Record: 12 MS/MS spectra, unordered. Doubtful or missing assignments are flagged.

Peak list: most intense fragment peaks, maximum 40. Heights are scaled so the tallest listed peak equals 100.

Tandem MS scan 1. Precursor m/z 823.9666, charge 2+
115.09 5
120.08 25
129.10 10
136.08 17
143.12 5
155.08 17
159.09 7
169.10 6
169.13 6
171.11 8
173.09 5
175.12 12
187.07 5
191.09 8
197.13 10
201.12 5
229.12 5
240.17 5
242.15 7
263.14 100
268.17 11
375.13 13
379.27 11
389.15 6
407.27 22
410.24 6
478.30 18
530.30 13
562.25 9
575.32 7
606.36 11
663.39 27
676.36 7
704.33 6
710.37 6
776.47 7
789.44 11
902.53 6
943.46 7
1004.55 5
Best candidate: (+26.02)-LGPLAQGLGGGGIPGLPF 90%
Mods: an acetaldehyde adduct on the N-terminus
Protein match: Nucleoid-associated protein SRIMR7_18125 (SRIMR7_18125, A0ABY3Z3F3)
Position in protein: 101-118
Fragment assignments: [(263.14, "y2"), (530.30, "y5"), (197.13, "b2"), (407.27, "b4"), (478.30, "b5"), (606.36, "b6"), (663.39, "b7"), (776.47, "b8"), (1004.55, "b12"), (169.13, "a2"), (379.27, "a4"), (143.12, "internal-GL-CO"), (155.08, "internal-GP"), (171.11, "internal-GL"), (268.17, "internal-GPL"), (410.24, "internal-PLAQ"), (120.08, "immonium F")]

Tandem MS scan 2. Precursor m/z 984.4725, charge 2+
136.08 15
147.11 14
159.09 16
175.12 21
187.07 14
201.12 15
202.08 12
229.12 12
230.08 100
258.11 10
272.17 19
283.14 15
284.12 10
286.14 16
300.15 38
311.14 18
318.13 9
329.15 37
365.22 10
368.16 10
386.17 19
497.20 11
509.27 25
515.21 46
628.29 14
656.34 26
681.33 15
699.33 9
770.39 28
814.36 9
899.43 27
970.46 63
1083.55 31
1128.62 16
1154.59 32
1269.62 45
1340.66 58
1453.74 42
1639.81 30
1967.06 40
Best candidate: (+57.02)-DGVGELADAIAENFGSFAK 40%; alternatively D(+57.02)GVGELADAIAENFGSFAK 30%
The doubt is over which residue is modified.
Fragment assignments, assuming the first: [(147.11, "y1"), (365.22, "y3"), (509.27, "y5"), (656.34, "y6"), (770.39, "y7"), (899.43, "y8"), (970.46, "y9"), (1083.55, "y10"), (1154.59, "y11"), (1269.62, "y12"), (1340.66, "y13"), (1453.74, "y14"), (1639.81, "y16"), (230.08, "b2"), (329.15, "b3"), (386.17, "b4"), (515.21, "b5"), (628.29, "b6"), (699.33, "b7"), (814.36, "b8"), (201.12, "y2-NH3"), (311.14, "b3-H2O"), (368.16, "b4-H2O"), (497.20, "b5-H2O"), (202.08, "a2"), (187.07, "internal-GE"), (258.11, "internal-ADA"), (286.14, "internal-VGE"), (300.15, "internal-GEL")]

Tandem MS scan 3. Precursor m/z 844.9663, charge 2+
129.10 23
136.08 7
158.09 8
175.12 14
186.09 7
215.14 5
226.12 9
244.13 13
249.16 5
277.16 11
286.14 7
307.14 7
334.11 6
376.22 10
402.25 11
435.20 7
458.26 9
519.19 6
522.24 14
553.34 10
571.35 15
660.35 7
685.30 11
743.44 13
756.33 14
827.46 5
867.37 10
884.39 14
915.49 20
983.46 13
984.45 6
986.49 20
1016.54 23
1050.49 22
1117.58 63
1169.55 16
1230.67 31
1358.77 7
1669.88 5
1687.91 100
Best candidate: LTDKLTTGDLIDLNR picked at isotope +1 99%
Mods: none
Protein match: Choline-binding protein (opuBC, A0ABY3Z0R3)
Position in protein: 308-322
Fragment assignments: [(175.12, "y1"), (402.25, "y3"), (743.44, "y6"), (915.49, "y8"), (1016.54, "y9"), (1117.58, "y10"), (1230.67, "y11"), (1358.77, "y12"), (215.14, "b2"), (458.26, "b4"), (571.35, "b5"), (158.09, "y1-NH3"), (553.34, "b5-H2O"), (286.14, "internal-GDL")]

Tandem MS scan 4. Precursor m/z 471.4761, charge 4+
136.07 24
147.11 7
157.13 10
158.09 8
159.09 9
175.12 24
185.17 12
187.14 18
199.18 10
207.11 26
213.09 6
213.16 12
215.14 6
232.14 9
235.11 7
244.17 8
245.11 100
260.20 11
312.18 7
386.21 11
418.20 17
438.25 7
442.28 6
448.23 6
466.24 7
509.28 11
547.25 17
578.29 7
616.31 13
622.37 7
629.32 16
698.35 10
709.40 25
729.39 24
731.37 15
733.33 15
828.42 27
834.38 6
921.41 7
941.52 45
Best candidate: IAGPYHSVHSTWEGEGR 90%
Mods: none
Protein match: Aminopeptidase N (pepN5, A0ABY3Z653)
Position in protein: 195-211
Fragment assignments: [(175.12, "y1"), (232.14, "y2"), (418.20, "y4"), (547.25, "y5"), (733.33, "y6"), (834.38, "y7"), (921.41, "y8"), (158.09, "y1-NH3"), (157.13, "a2"), (136.07, "immonium Y"), (159.09, "immonium W")]

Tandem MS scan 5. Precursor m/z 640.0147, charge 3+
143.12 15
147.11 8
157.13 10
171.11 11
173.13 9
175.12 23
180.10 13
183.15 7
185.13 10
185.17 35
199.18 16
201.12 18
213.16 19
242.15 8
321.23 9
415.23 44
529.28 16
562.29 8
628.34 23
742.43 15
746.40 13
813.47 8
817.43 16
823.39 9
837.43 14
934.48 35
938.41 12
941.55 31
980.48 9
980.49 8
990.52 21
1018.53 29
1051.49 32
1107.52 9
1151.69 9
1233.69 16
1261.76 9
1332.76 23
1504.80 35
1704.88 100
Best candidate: LVAEGDVAGAAEVLGRPHR picked at isotope +1 85%
Mods: none
Protein match: Riboflavin biosynthesis protein (ribF, A0ABY3YY44)
Position in protein: 175-193
Fragment assignments: [(175.12, "y1"), (1233.69, "y12"), (1332.76, "y13"), (1504.80, "y15"), (817.43, "y16(2+)"), (1704.88, "y17"), (213.16, "b2"), (746.40, "b16-NH3(2+)"), (185.17, "a2")]

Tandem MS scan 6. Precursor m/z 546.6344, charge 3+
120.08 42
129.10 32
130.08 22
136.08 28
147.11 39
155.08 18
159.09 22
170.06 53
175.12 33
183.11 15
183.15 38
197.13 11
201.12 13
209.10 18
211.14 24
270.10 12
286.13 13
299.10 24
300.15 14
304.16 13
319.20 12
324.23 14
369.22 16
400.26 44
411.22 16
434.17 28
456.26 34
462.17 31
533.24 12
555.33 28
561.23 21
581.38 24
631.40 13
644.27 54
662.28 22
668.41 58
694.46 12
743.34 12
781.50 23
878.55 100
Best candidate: (+26.02)-IDGVLHEFTTVPGVK 35%
Fragment assignments: [(147.11, "y1"), (400.26, "y4"), (411.22, "b4"), (129.10, "y1-H2O"), (130.08, "y1-NH3"), (120.08, "immonium F")]

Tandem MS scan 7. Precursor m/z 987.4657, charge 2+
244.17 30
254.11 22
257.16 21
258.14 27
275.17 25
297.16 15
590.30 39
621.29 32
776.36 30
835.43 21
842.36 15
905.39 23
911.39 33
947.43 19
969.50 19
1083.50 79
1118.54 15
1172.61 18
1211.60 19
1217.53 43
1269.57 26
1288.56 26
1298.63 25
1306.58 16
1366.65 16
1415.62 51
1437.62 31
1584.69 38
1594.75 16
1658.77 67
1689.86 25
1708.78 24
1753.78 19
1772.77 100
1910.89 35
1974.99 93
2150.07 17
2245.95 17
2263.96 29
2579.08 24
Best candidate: GASVPEDQALADELM(+15.99)ADPK picked at isotope +1 50%
Fragment assignments: [(244.17, "y2"), (1118.54, "y10"), (1658.77, "y15"), (1415.62, "y13-NH3"), (297.16, "b4-H2O")]

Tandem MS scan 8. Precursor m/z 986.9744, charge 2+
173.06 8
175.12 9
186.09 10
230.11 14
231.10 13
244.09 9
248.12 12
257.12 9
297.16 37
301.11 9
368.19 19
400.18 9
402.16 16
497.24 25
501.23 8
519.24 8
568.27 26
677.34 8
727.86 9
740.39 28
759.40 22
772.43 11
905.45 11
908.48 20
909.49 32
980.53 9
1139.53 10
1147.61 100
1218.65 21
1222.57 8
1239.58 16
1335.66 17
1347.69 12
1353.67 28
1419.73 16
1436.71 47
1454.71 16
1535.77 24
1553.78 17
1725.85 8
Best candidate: LKQDVSHTDDTITVGDQT 90%
Mods: none
Protein match: Glyceraldehyde-3-phosphate dehydrogenase 2 (gap2, A0ABY3Z951)
Position in protein: 55-72
Fragment assignments: [(248.12, "y2"), (519.24, "y5"), (909.49, "b8"), (1139.53, "b10"), (1353.67, "b12"), (677.34, "b12(2+)"), (1454.71, "b13"), (727.86, "b13(2+)"), (1553.78, "b14"), (1725.85, "b16"), (230.11, "y2-H2O"), (231.10, "y2-NH3"), (402.16, "y4-H2O"), (501.23, "y5-H2O"), (1222.57, "b11-H2O"), (1335.66, "b12-H2O"), (1436.71, "b13-H2O"), (1535.77, "b14-H2O"), (173.06, "internal-GD"), (244.09, "internal-QD"), (301.11, "internal-GDQ"), (400.18, "internal-VGDQ")]

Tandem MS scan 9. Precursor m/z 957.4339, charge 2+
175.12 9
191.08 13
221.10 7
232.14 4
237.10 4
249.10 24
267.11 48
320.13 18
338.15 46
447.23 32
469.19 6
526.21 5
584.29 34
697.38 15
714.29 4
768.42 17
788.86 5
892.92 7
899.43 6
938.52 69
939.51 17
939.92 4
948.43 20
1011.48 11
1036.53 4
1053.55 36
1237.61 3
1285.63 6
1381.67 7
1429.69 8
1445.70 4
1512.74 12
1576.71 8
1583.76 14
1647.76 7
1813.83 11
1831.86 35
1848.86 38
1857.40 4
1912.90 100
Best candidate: EHAMGSTM(+15.99)N(+0.98)GIALHGNTR 75%; alternatively EHAM(+15.99)GSTMN(+0.98)GIALHGNTR 20%
The doubt is over which residue is modified.
Protein match: Transketolase (tkt, A0ABY3Z9W4)
Position in protein: 435-452
Fragment assignments, assuming the first: [(175.12, "y1"), (447.23, "y4"), (584.29, "y5"), (697.38, "y6"), (768.42, "y7"), (938.52, "y9"), (1053.55, "y10"), (1445.70, "y14"), (1576.71, "y15"), (788.86, "y15(2+)"), (1647.76, "y16"), (892.92, "y17(2+)"), (267.11, "b2"), (338.15, "b3"), (469.19, "b4"), (526.21, "b5"), (714.29, "b7"), (1036.53, "y10-NH3"), (1583.76, "y16-CH4SO"), (249.10, "b2-H2O"), (320.13, "b3-H2O"), (948.43, "parent-H2O(2+)")]

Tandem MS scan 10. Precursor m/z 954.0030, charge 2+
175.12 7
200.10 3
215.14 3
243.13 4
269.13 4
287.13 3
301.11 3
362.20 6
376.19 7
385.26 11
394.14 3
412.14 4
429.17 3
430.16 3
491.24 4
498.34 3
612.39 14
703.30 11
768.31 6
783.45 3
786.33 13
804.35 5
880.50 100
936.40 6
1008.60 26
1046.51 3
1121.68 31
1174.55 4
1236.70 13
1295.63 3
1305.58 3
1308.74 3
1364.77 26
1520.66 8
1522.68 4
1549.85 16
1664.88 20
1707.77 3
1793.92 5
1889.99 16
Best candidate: IEN(+0.98)GQGADIKPGNNLPLR 99%
Mods: deamidation on N3
Protein match: Large ribosomal subunit protein uL2 (rplB, A0ABY3Z3Q2)
Position in protein: 117-134
Fragment assignments: [(175.12, "y1"), (385.26, "y3"), (498.34, "y4"), (612.39, "y5"), (783.45, "y7"), (880.50, "y8"), (1008.60, "y9"), (1121.68, "y10"), (1236.70, "y11"), (1364.77, "y13"), (1549.85, "y15"), (1664.88, "y16"), (1793.92, "y17"), (243.13, "b2"), (786.33, "b8"), (1295.63, "b13"), (768.31, "b8-H2O"), (215.14, "a2"), (269.13, "internal-PGN"), (301.11, "internal-N(+0.98)GQ"), (430.16, "internal-EN(+0.98)GQ")]

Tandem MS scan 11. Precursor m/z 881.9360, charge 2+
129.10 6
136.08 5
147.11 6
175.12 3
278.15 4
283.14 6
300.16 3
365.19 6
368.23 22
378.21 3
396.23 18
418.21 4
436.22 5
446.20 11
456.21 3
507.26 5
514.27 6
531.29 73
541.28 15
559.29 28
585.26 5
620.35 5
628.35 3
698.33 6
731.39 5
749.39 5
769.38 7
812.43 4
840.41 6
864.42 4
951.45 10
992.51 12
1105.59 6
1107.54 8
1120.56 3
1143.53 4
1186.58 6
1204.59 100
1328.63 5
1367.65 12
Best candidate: KN(-17.03)GLYPGVSDELAASMK 70%
Fragment assignments: [(147.11, "y1"), (278.15, "y2"), (365.19, "y3"), (436.22, "y4"), (507.26, "y5"), (620.35, "y6"), (749.39, "y7"), (864.42, "y8"), (951.45, "y9"), (1107.54, "y11"), (1204.59, "y12"), (1367.65, "y13"), (769.38, "y15(2+)"), (283.14, "b3"), (396.23, "b4"), (559.29, "b5"), (812.43, "b8"), (1143.53, "b11"), (129.10, "y1-H2O"), (418.21, "y4-H2O"), (1186.58, "y12-H2O"), (378.21, "b4-H2O"), (541.28, "b5-H2O"), (368.23, "a4"), (531.29, "a5"), (456.21, "internal-PGVSD"), (585.26, "internal-PGVSDE"), (136.08, "immonium Y")]

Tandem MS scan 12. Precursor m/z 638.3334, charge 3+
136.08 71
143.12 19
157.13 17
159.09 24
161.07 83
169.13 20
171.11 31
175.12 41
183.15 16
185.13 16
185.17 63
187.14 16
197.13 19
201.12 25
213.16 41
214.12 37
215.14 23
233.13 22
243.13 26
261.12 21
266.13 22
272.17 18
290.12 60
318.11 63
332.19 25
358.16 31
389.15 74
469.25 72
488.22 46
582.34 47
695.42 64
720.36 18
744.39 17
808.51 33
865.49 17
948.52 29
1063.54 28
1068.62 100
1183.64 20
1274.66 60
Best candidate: (+57.02)-MEAVLEDPYILIHQGK 70%
Fragment assignments: [(332.19, "y3"), (469.25, "y4"), (582.34, "y5"), (695.42, "y6"), (808.51, "y7"), (1068.62, "y9"), (1183.64, "y10"), (318.11, "b2"), (389.15, "b3"), (488.22, "b4"), (161.07, "a1"), (290.12, "a2"), (143.12, "internal-AV-CO"), (171.11, "internal-AV"), (185.17, "internal-VL-CO"), (213.16, "internal-VL"), (215.14, "internal-LE-CO"), (233.13, "internal-PY-CO"), (243.13, "internal-LE"), (261.12, "internal-PY"), (266.13, "internal-HQ"), (358.16, "internal-LED"), (136.08, "immonium Y")]

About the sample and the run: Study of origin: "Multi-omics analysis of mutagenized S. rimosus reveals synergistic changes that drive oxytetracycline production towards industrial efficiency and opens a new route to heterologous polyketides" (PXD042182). Source organism: Streptomyces rimosus subsp. rimosus. Protein cleavage by trypsin. The instrument was Q Exactive HF. Fragments with a clear isotope pattern were recalculated as singly charged ions.